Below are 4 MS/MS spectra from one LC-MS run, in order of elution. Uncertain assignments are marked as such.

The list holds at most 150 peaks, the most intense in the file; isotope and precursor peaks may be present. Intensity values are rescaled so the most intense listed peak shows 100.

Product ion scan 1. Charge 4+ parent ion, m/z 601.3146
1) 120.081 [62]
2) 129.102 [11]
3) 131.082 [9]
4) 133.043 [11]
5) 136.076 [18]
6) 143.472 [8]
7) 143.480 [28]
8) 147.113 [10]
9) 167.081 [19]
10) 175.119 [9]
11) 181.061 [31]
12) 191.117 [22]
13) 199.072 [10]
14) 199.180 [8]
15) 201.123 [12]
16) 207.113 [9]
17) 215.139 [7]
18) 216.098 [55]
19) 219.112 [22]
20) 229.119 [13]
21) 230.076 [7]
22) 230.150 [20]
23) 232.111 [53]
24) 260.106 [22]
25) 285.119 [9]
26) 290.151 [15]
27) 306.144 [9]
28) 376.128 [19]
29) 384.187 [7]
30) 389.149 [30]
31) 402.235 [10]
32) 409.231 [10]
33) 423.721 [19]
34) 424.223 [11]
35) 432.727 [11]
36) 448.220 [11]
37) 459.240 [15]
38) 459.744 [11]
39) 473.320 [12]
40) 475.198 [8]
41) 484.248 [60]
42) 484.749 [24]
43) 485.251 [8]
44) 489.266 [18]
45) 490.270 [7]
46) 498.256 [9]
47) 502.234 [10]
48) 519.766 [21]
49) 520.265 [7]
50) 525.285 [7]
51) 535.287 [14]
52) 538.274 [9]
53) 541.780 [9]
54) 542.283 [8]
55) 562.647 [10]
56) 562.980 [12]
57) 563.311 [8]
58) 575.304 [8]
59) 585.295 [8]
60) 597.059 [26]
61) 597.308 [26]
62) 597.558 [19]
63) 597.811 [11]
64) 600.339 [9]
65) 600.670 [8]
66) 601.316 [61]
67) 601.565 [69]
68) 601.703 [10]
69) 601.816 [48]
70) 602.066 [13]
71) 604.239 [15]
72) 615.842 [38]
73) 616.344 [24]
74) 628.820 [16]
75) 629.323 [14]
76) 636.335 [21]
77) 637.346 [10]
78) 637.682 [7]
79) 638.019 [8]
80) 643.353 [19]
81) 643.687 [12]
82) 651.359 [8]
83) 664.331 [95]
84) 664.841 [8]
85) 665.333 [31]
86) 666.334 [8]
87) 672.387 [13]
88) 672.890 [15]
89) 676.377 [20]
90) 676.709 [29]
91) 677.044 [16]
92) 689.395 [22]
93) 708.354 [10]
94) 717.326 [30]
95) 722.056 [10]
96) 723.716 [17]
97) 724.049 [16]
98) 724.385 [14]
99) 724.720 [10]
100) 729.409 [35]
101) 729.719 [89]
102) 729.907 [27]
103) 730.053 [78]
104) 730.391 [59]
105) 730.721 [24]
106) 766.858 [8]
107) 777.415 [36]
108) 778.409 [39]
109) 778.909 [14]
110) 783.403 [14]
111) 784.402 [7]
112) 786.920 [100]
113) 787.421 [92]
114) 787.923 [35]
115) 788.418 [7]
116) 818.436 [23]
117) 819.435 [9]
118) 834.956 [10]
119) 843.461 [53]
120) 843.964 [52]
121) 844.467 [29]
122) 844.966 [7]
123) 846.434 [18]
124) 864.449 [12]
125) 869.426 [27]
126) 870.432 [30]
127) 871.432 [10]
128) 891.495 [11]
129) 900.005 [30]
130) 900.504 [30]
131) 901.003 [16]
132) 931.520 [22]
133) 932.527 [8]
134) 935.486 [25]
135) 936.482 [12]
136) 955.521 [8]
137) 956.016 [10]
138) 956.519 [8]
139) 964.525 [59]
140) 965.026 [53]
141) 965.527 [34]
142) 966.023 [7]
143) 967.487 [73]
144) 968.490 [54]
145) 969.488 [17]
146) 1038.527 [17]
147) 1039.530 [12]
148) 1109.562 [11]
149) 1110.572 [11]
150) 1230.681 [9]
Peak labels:
147.113	y1
473.320	y4
689.395	y6
818.436	y7
931.520	y8
1230.681	y10
615.842	y10++
672.387	y11++
729.409	y12++
786.920	y13++
843.461	y14++
562.647	y14+++
900.005	y15++
964.525	y16++
643.353	y16+++
676.377	y17+++
729.719	y18+++
216.098	b2
376.128	b3
475.198	b4
604.239	b5
717.326	b6
129.102	y1-H2O
778.409	y13-NH3++
834.956	y14-NH3++
891.495	y15-NH3++
955.521	y16-H2O++
199.072	b2-NH3
597.059	precursor-NH3++++
601.316	precursor++++
389.149	internal C[+57.0215]VE
502.234	internal C[+57.0215]VEL
133.043	immonium C(cam)
562.980	y14+++ 13C
563.311	y14+++ 13C2
597.308	precursor-NH3++++ 13C
597.558	precursor-NH3++++ 13C2
597.811	precursor-NH3++++ 13C3
601.565	precursor++++ 13C
601.816	precursor++++ 13C2
602.066	precursor++++ 13C3
616.344	y10++ 13C
643.687	y16+++ 13C
672.890	y11++ 13C
676.709	y17+++ 13C
677.044	y17+++ 13C2
729.907	y12++ 13C
730.053	y18+++ 13C
730.391	y18+++ 13C2
730.721	y18+++ 13C3
778.909	y13-NH3++ 13C
787.421	y13++ 13C
787.923	y13++ 13C2
788.418	y13++ 13C3
819.435	y7 13C
843.964	y14++ 13C
844.467	y14++ 13C2
844.966	y14++ 13C3
900.504	y15++ 13C
901.003	y15++ 13C2
932.527	y8 13C
956.016	y16-H2O++ 13C
956.519	y16-H2O++ 13C2
965.026	y16++ 13C
965.527	y16++ 13C2
966.023	y16++ 13C3
Best candidate: SQC[+57.0215]VELIDNINK[+57.0215]IESEGLRK - medium, 75%

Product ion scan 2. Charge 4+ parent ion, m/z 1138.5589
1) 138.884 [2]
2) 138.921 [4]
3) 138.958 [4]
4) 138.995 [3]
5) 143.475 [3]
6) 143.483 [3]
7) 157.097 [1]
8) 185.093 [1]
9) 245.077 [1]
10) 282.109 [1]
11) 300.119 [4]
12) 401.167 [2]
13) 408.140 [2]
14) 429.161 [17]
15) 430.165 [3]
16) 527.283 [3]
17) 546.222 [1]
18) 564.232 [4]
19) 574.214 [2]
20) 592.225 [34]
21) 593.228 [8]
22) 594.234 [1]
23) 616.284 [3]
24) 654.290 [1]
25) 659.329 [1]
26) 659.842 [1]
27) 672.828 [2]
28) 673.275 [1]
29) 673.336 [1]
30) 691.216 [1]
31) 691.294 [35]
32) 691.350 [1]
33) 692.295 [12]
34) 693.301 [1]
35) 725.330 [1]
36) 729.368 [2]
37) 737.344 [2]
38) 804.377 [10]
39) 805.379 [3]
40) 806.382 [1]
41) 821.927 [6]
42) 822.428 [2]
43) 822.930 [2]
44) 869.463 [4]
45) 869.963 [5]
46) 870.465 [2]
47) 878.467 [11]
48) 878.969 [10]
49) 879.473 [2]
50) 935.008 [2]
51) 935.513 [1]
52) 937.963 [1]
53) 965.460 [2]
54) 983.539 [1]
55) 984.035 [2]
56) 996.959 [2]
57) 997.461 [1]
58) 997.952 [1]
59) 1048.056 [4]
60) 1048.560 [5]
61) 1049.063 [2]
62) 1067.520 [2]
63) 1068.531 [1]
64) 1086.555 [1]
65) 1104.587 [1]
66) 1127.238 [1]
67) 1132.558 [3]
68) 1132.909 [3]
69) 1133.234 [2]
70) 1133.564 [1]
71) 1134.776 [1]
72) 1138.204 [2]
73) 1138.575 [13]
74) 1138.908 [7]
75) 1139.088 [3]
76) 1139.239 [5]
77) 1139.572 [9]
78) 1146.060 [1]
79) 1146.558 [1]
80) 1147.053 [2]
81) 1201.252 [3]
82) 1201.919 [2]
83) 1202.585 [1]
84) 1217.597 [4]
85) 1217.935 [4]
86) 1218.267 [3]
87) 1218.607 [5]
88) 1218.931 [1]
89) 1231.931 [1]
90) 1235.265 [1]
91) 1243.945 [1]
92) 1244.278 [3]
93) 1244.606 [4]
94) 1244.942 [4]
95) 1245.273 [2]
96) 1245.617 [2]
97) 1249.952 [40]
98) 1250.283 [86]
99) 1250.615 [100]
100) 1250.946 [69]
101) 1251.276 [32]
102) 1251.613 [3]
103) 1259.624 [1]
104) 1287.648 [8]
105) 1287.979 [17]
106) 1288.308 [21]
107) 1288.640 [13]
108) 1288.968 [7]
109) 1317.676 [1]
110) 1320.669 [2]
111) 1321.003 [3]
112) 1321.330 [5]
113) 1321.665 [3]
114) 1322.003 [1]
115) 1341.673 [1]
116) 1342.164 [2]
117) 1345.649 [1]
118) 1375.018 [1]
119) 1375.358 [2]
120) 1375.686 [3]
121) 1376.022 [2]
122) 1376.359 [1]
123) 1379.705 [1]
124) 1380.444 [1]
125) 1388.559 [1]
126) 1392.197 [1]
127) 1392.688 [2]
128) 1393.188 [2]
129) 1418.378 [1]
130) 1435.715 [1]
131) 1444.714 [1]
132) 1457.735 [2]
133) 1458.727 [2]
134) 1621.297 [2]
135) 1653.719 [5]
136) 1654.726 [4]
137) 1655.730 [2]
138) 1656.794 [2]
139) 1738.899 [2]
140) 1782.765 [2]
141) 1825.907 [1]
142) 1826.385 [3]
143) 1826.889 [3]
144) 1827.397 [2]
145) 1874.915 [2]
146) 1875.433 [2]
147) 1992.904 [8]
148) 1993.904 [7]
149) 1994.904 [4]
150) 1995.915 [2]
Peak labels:
654.290	y5
725.330	y6
1067.520	y9
1653.719	y14
1782.765	y15
1992.904	y17
996.959	y17++
1146.060	y20++
1202.585	y21++
1392.197	y24++
1825.907	y32++
1217.597	y32+++
1249.952	y33+++
1287.648	y34+++
1320.669	y35+++
1375.018	y36+++
185.093	b2
300.119	b3
429.161	b4
592.225	b5
691.294	b6
804.377	b7
282.109	b3-H2O
574.214	b5-H2O
673.275	b6-H2O
157.097	a2
401.167	a4
564.232	a5
245.077	internal DE
408.140	internal DEY
430.165	b4 13C
593.228	b5 13C
594.234	b5 13C2
692.295	b6 13C
693.301	b6 13C2
805.379	b7 13C
806.382	b7 13C2
997.461	y17++ 13C
1068.531	y9 13C
1146.558	y20++ 13C
1147.053	y20++ 13C2
1217.935	y32+++ 13C
1218.267	y32+++ 13C2
1218.607	y32+++ 13C3
1250.283	y33+++ 13C
1250.615	y33+++ 13C2
1250.946	y33+++ 13C3
1287.979	y34+++ 13C
1288.308	y34+++ 13C2
1288.640	y34+++ 13C3
1321.003	y35+++ 13C
1321.330	y35+++ 13C2
1321.665	y35+++ 13C3
1375.358	y36+++ 13C
1375.686	y36+++ 13C2
1376.022	y36+++ 13C3
1392.688	y24++ 13C
1393.188	y24++ 13C2
1654.726	y14 13C
1655.730	y14 13C2
1993.904	y17 13C
1994.904	y17 13C2
1995.915	y17 13C3
Best candidate: [+26.0157]-ASDEYVLPPLEANDLDEHLIGKLPIEPNEMDQTLANMFDK - low, 40%

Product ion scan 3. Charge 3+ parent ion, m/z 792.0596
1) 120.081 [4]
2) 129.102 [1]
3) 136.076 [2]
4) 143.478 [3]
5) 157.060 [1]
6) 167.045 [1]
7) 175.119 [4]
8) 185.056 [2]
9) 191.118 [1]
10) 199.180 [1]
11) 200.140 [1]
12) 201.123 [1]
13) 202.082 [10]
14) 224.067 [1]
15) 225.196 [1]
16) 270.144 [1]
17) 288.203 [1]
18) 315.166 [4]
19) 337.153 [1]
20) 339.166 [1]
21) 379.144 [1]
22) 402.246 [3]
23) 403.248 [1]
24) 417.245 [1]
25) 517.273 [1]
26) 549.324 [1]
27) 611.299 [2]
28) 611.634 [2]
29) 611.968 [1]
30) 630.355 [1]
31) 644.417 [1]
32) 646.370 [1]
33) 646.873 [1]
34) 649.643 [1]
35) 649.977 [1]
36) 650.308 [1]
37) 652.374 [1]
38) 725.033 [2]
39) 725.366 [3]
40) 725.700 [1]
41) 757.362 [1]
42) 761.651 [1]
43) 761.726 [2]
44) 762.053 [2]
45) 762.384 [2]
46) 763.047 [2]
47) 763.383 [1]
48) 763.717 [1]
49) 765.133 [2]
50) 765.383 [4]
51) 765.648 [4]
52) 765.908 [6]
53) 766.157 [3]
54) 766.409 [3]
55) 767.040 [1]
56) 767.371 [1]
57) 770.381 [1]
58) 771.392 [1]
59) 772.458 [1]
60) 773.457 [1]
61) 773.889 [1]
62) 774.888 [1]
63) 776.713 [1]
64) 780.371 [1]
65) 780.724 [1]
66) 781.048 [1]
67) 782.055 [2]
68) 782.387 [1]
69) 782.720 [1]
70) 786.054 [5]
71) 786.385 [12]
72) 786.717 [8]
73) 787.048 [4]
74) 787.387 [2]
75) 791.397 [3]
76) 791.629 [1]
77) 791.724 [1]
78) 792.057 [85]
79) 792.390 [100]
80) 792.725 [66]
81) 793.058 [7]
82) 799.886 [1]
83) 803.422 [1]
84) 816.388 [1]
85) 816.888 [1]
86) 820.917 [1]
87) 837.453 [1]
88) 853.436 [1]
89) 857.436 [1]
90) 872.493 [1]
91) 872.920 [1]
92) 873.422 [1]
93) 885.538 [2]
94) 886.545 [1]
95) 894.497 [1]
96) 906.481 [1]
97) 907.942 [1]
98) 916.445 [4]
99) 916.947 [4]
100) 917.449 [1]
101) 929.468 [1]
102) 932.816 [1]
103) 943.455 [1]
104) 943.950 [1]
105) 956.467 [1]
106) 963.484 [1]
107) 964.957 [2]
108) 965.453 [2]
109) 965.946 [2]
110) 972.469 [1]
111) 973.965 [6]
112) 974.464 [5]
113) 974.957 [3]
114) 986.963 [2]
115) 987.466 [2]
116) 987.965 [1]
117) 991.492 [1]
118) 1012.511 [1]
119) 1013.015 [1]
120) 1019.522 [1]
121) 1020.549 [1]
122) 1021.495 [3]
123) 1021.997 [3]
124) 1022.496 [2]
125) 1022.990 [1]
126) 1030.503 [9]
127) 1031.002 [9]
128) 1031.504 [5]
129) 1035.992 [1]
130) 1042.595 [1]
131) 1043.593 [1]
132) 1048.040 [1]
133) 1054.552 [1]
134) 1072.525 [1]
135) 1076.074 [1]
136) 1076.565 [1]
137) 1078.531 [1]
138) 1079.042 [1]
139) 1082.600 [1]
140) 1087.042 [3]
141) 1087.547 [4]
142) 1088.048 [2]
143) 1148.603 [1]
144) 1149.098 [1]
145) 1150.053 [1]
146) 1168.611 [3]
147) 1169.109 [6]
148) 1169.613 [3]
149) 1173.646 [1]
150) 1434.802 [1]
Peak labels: none
Best candidate: unassigned

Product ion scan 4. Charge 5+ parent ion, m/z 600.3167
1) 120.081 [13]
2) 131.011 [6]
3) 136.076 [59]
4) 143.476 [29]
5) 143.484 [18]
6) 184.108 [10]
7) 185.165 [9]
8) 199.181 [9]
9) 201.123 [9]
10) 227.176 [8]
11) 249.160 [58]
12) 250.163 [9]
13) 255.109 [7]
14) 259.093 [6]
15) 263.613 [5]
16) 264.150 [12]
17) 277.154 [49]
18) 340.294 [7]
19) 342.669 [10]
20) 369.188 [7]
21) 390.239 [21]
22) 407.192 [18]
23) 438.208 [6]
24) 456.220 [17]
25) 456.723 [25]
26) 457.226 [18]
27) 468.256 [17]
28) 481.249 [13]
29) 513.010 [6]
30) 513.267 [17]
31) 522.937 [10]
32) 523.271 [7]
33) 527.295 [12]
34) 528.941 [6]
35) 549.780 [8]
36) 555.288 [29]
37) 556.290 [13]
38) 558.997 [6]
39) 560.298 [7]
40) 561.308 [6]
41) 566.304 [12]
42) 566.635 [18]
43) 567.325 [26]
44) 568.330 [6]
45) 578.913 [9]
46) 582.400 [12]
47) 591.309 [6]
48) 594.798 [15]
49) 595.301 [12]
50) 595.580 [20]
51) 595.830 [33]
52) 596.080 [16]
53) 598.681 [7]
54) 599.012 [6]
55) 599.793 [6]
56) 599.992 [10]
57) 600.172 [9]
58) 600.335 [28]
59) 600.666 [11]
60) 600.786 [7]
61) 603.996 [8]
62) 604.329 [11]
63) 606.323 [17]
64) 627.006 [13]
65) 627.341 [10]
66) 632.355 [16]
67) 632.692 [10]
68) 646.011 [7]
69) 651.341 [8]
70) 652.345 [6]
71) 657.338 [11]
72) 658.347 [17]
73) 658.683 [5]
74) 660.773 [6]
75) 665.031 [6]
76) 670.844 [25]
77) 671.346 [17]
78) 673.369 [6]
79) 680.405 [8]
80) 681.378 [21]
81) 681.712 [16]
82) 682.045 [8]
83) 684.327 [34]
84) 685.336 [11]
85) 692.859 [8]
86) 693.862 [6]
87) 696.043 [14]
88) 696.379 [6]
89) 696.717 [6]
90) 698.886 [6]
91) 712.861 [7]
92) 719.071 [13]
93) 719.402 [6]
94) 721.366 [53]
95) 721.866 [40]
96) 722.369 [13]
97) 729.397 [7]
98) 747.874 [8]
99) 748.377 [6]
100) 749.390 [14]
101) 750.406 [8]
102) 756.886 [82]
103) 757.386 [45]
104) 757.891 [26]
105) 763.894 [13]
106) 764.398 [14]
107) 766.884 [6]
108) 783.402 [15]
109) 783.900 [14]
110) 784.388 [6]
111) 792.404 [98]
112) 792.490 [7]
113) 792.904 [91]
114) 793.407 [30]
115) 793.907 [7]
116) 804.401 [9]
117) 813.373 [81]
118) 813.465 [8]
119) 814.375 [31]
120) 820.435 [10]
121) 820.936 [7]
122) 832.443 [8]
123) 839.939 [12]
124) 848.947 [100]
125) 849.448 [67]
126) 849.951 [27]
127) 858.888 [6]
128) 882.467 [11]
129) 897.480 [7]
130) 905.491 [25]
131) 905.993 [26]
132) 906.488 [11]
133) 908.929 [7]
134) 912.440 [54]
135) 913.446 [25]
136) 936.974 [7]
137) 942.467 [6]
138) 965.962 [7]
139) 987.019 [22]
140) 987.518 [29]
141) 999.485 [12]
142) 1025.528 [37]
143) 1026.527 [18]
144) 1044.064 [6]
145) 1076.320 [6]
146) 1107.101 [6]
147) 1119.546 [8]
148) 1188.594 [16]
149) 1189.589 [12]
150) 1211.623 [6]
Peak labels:
591.309	y5
999.485	y8
549.780	y9++
606.323	y10++
670.844	y11++
721.366	y12++
481.249	y12+++
756.886	y13++
792.404	y14++
848.947	y15++
566.304	y15+++
905.491	y16++
603.996	y16+++
987.019	y17++
658.347	y17+++
696.043	y18+++
369.188	b3
456.220	b4
555.288	b5
684.327	b6
342.669	b6++
813.373	b7
407.192	b7++
912.440	b8
456.723	b8++
1025.528	b9
513.267	b9++
1188.594	b10
594.798	b10++
651.341	b11++
712.861	y12-NH3++
747.874	y13-H2O++
783.402	y14-H2O++
839.939	y15-H2O++
255.109	b2-NH3
438.208	b4-H2O
820.435	b15-H2O++
527.295	a5
199.181	internal LL-CO
227.176	internal LL
249.160	internal IY-CO
259.093	internal EE
277.154	internal IY
390.239	internal IYL
457.226	internal VEEV
136.076	immonium Y
250.163	internal IY-CO 13C
556.290	b5 13C
566.635	y15+++ 13C
595.301	b10++ 13C
604.329	y16+++ 13C
658.683	y17+++ 13C
671.346	y11++ 13C
685.336	b6 13C
696.379	y18+++ 13C
696.717	y18+++ 13C2
721.866	y12++ 13C
722.369	y12++ 13C2
748.377	y13-H2O++ 13C
757.386	y13++ 13C
757.891	y13++ 13C2
783.900	y14-H2O++ 13C
792.904	y14++ 13C
793.407	y14++ 13C2
793.907	y14++ 13C3
814.375	b7 13C
820.936	b15-H2O++ 13C
849.448	y15++ 13C
849.951	y15++ 13C2
905.993	y16++ 13C
906.488	y16++ 13C2
913.446	b8 13C
987.518	y17++ 13C
1026.527	b9 13C
1189.589	b10 13C
Best candidate: DRPSVEEVIYLLAATELVH[+57.0215]VDSDKNK - low, 50% / DRPSVEEVIYLLAATELVHVD[+57.0215]SDKNK - very low, 20%
Same sequence; the site is what is uncertain.

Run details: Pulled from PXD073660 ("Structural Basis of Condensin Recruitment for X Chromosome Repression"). Biological source: Caenorhabditis elegans. Experimental condition: treatment: BS3 cross-linking; dose: 0.5 mM BS3; extract: in-gel trypsin digest of cross-linked bands. Digestion protease: trypsin. Acquired on Orbitrap Ascend.